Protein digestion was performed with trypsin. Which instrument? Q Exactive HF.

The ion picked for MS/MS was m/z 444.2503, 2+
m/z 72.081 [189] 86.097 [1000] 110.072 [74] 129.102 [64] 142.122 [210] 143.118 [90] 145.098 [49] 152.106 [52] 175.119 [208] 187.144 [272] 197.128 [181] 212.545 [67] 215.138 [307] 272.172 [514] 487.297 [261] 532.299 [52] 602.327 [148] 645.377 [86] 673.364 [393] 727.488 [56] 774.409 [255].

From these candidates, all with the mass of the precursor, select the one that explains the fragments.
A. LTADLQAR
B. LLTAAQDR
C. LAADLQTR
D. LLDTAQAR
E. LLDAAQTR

Answer A: LTADLQAR. Count of matched b and y ions: 6 for A, 2 for B, 2 for C, 2 for D and 2 for E.

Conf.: 0.99
Assignments: 86.097 [imm(L/I)] | 673.364 [y6] | 215.138 [b2] | 187.144 [a2] | 487.297 [y4] | 774.409 [y7] | 175.119 [y1] | 197.128 [b2-H2O] | 602.327 [y5]